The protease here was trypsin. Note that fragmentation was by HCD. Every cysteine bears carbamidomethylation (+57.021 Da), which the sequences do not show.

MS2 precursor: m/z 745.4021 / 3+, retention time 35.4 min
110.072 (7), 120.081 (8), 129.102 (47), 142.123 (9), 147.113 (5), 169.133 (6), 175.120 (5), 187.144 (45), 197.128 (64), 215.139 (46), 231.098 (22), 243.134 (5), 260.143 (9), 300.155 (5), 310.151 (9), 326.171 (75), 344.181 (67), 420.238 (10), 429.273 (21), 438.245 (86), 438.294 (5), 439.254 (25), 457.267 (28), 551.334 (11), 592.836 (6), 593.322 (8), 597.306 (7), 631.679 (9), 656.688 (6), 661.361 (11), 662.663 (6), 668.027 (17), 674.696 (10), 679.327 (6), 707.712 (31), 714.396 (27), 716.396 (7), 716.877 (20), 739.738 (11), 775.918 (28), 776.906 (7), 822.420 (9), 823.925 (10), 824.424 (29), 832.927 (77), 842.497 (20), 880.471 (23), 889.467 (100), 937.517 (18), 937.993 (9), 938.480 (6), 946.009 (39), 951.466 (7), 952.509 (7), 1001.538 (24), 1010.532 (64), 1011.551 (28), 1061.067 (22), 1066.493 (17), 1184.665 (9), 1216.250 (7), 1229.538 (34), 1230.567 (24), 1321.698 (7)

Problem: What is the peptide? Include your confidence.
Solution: LTEIINTQHENVKYLPGHK (99%)

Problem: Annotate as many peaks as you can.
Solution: imm. H = 110.072; y1-H2O = 129.102; y1 = 147.113; a2 = 187.144; b2-H2O = 197.128; b2 = 215.139; TE internal = 231.098; EI internal = 243.134; b3-H2O = 326.171; b3 = 344.181; y4-H2O = 420.238; a4 = 429.273; y4 = 438.245; b4-H2O = 439.254; b4 = 457.267; y5 = 551.334; y10^2 = 592.836; y11^2 = 661.361; y18^3 = 707.712; y6 = 714.396; y12-NH3^2 = 716.877; parent-NH3^3 = 739.738; y13^2 = 775.918; y14-H2O^2 = 823.925; y14-NH3^2 = 824.424; y14^2 = 832.927; y7 = 842.497; y15-H2O^2 = 880.471; y15^2 = 889.467; y16-NH3^2 = 937.517; y16^2 = 946.009; y17-H2O^2 = 1001.538; y17^2 = 1010.532; y18^2 = 1061.067; y10 = 1184.665; y11 = 1321.698